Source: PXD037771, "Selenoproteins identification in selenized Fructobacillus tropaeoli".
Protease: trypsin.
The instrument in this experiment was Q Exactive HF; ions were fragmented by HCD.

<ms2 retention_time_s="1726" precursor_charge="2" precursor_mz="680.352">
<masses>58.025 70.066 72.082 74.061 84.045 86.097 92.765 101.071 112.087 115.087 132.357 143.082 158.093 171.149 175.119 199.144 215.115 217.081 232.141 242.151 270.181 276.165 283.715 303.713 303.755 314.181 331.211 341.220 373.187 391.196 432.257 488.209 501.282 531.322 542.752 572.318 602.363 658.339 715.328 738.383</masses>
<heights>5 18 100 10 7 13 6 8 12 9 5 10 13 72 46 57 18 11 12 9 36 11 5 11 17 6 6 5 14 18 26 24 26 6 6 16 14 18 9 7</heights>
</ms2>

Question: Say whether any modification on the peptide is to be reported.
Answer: No modification to report.

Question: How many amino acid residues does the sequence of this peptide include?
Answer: Length: 13 residues.

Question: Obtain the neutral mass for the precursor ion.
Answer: 1358.689 Da [(m/z − 1.00728) × 2].

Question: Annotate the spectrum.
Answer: y1 +R = 175.12, y2 +G = 232.14, y3 +V = 331.21, y4 +T = 432.26, y5 +V = 531.32, y6 +A = 602.36, y11 2+ = 572.32, b2 +TD = 217.08, b3 +R = 373.19, b4 +D = 488.21, y1-NH3 = 158.09, y2-NH3 = 215.12, y3-NH3 = 314.18, a1 = 74.06, internal-VAV = 270.18, imm. V = 72.08, imm. R-NH3 = 112.09

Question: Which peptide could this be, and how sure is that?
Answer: TDRDGNVAVTVGR
Probability correct: 99%